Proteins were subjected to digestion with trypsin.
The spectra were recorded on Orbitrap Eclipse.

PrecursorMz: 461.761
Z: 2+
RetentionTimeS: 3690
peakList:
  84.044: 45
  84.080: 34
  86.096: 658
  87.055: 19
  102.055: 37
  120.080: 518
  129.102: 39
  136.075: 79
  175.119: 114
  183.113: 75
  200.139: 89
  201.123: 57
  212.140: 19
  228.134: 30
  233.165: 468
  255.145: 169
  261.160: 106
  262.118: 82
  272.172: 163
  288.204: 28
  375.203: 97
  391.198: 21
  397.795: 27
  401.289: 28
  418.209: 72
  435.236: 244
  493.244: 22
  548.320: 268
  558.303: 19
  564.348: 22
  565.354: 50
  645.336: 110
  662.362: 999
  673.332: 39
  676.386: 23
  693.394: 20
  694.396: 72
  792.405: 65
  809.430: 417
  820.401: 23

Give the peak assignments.
175.12 -> y(1), 272.17 -> y(2), 435.24 -> y(3), 548.32 -> y(4), 662.36 -> y(5), 809.43 -> y(6), 261.16 -> b(2), 375.20 -> b(3), 255.15 -> y(2)-17, 418.21 -> y(3)-17, 645.34 -> y(5)-17, 792.41 -> y(6)-17, 233.17 -> a(2), 200.14 -> int NI-28, 228.13 -> int NI, 262.12 -> int FN, 391.20 -> int NIY, 86.10 -> imm L/I, 87.06 -> imm N, 120.08 -> imm F, 136.08 -> imm Y

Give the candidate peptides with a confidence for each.
IFNIYPR
Certainty: 99%
Alternatives: none in contention

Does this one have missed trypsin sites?
None.